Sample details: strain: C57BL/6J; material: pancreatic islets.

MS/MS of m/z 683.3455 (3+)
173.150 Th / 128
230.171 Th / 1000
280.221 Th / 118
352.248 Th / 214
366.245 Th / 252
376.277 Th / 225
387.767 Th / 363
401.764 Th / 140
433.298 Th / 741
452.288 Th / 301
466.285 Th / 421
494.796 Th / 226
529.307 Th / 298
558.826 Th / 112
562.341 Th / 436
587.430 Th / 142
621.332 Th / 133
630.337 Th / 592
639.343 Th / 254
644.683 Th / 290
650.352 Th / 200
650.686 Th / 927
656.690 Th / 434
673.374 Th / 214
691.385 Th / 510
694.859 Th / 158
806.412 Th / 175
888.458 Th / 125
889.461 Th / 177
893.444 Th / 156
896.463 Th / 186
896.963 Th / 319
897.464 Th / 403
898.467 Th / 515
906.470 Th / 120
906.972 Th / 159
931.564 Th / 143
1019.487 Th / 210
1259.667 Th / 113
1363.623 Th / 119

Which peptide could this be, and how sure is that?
{"[TMT6plex]-K[TMT6plex]GSAEGS[Phospho]SDEEGK[TMT6plex]": 0.98}

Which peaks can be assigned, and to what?
cleaved tag at 230.171; b3^2 at 366.245; y1 at 376.277; b4^2 at 401.764; y2 at 433.298; b5^2 at 466.285; b6^2 at 494.796; b7-H3PO4^2 at 529.307; y3 at 562.341; b1 at 587.430; b9-H3PO4^2 at 630.337; precursor-H3PO4^3 at 650.686; y4-H2O at 673.374; y4 at 691.385; b10-H3PO4^2 at 694.859; y5 at 806.412; y6 at 893.444; b5 at 931.564; y8-H3PO4 at 1019.487; b9-H3PO4 at 1259.667; y12-H3PO4 at 1363.623

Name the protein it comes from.
Hepatoma-derived growth factor (Hdgf, P51859), residues 126 to 138.

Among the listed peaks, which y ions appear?
y1, y2, y3, y4, y5 and y6.

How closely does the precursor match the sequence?
By calculation the m/z is 683.3433, which means an error of +3.3 ppm.